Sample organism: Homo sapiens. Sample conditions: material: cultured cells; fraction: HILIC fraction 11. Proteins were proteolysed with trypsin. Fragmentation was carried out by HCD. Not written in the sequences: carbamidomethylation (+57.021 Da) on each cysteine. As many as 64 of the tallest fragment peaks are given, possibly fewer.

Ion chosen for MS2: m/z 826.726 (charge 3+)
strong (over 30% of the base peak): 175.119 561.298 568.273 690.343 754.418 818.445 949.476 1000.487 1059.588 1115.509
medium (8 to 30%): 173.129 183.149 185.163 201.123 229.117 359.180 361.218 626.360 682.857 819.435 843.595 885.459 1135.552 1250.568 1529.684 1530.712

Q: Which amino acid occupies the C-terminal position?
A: R, that is, arginine.

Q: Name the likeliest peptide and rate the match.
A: LRDLQGAMDDLDADMKEAESVR (very strong)

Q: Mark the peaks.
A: [(175.119, "y1 +R"), (361.218, "y3 +SV"), (561.298, "y5 +AE"), (690.343, "y6 +E"), (949.476, "y8 +MK"), (568.273, "y10^2 +AD"), (1250.568, "y11 +D"), (626.360, "b5"), (754.418, "b7 +GA"), (885.459, "b8 +M"), (1000.487, "b9 +D"), (1115.509, "b10 +D"), (1529.684, "b14"), (201.123, "DL-CO internal"), (229.117, "DL internal")]

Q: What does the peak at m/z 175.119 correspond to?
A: m/z 175.119, ion y1, the last residue (R), charge 1+.

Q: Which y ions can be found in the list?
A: y1, y3, y5, y6, y8, y10 and y11.

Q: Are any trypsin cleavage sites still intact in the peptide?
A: The enzyme failed to cut after R2 and K16, giving a count of 2.